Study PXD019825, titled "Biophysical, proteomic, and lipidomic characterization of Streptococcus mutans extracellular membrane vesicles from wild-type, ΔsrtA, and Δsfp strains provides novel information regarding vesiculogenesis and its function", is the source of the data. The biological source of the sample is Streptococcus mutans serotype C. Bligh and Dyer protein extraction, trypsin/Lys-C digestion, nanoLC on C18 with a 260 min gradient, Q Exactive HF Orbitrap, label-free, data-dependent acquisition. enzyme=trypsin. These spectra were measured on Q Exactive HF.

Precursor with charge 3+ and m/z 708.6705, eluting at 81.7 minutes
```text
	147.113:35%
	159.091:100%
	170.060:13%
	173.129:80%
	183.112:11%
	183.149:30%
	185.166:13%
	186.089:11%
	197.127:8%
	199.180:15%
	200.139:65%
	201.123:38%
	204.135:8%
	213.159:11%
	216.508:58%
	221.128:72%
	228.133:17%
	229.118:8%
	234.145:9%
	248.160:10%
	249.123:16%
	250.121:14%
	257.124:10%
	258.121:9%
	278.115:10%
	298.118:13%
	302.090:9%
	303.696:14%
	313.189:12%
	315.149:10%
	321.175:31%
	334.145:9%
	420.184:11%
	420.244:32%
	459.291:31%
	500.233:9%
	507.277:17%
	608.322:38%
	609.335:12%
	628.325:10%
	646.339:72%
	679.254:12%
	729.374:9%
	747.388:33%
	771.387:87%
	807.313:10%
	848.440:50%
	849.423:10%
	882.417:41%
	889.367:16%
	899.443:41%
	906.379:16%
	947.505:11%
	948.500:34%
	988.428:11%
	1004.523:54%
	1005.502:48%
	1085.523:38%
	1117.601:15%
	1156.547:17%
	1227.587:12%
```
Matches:
  SLNYYANAAAWQYTSVSSK, probability 99%
Modified residues: none; Calculated monoisotopic mass: 2122.9960 Da; Mass error: -3.0 ppm; Bonds covered: 12 of 18; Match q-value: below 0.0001; Neutral mass: 2122.990 Da; Stretches of unproven order: S1-L2, N3-A8
Fragment matches:
```text
	147.113:35% = y1
	159.091:100% = imm W
	170.060:13% = ?
	173.129:80% = a2
	183.112:11% = b2-18
	183.149:30% = ?
	185.166:13% = ?
	186.089:11% = ?
	197.127:8% = ?
	199.180:15% = ?
	200.139:65% = LN-28 internal
	201.123:38% = b2
	204.135:8% = ?
	213.159:11% = ?
	216.508:58% = ?
	221.128:72% = ?
	228.133:17% = LN internal
	229.118:8% = ?
	234.145:9% = y2
	248.160:10% = ?
	249.123:16% = ?
	250.121:14% = ?
	257.124:10% = ANA internal
	258.121:9% = AW internal
	278.115:10% = NY internal
	298.118:13% = ?
	302.090:9% = ?
	303.696:14% = ?
	313.189:12% = ?
	315.149:10% = ?
	321.175:31% = y3
	334.145:9% = ?
	420.184:11% = YANA internal
	420.244:32% = y4
	459.291:31% = ?
	500.233:9% = ?
	507.277:17% = y5
	608.322:38% = y6
	609.335:12% = ?
	628.325:10% = ?
	646.339:72% = ?
	679.254:12% = ?
	729.374:9% = ?
	747.388:33% = ?
	771.387:87% = y7
	807.313:10% = ?
	848.440:50% = ?
	849.423:10% = ?
	882.417:41% = y8-17
	889.367:16% = ?
	899.443:41% = y8
	906.379:16% = ?
	947.505:11% = ?
	948.500:34% = ?
	988.428:11% = ?
	1004.523:54% = ?
	1005.502:48% = ?
	1085.523:38% = y9
	1117.601:15% = ?
	1156.547:17% = y10
	1227.587:12% = y11
```